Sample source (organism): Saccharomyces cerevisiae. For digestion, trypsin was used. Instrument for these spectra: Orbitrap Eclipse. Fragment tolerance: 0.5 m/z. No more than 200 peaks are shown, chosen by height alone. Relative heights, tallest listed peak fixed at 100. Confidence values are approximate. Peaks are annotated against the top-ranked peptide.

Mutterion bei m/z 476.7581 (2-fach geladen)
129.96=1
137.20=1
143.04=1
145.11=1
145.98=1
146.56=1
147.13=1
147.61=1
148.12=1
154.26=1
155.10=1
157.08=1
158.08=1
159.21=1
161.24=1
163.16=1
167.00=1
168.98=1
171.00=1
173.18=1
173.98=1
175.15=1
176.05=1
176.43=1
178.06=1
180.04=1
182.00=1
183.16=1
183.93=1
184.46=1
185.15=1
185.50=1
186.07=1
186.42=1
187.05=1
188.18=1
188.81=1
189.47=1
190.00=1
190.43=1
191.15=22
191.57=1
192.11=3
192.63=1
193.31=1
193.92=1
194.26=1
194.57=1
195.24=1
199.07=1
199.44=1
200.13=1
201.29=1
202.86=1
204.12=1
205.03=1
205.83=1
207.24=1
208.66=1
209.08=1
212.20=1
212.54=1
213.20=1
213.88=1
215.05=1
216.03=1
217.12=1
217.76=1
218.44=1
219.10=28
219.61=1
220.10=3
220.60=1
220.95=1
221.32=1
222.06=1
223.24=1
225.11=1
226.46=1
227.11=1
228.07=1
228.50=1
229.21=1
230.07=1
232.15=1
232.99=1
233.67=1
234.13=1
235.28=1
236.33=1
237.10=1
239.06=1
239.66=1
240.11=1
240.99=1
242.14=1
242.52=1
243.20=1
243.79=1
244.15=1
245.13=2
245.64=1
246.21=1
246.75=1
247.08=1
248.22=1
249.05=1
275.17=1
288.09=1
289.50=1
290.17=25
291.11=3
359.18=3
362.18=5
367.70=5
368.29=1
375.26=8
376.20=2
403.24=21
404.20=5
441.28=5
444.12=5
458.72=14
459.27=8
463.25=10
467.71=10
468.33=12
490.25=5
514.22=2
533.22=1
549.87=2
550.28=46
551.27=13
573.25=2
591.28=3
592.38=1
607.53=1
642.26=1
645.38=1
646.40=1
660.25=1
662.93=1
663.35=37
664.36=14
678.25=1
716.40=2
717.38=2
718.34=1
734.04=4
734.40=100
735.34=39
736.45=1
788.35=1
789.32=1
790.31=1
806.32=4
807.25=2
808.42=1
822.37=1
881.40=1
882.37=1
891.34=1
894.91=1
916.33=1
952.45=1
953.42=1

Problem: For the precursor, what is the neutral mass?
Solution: Applying (m/z − 1.00728) × 2 yields 951.502 Da.

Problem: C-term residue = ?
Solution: K = lysine.

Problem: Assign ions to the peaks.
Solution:
191.15,a2
219.10,b2
290.17,b3
362.18,y3
367.70,y7++
375.26,a4
403.24,b4
404.20,b4 isotope
441.28,y8++
463.25,y4
467.71,precursor-H2O++
490.25,b5
550.28,y5
551.27,y5 isotope
573.25,b6-H2O
591.28,b6
592.38,b6 isotope
663.35,y6
664.36,y6 isotope
734.40,y7
735.34,y7 isotope
806.32,b8
807.25,b8 isotope

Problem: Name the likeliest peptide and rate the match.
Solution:
* AFALSTSQK | 99%

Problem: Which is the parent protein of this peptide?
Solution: General transcription and DNA repair factor IIH subunit TFB1 (TFB1, P32776), residues 219 to 227.

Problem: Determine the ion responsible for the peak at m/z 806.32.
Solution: Peak at m/z 806.32, assigned b8: the first 8 residues (AFALSTSQ), charge 1+.

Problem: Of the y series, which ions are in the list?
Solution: y3, y4, y5, y6, y7 and y8.

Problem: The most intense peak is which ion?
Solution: The identity of the m/z 734.40 peak is y7: the last 7 residues (ALSTSQK), charge 1+.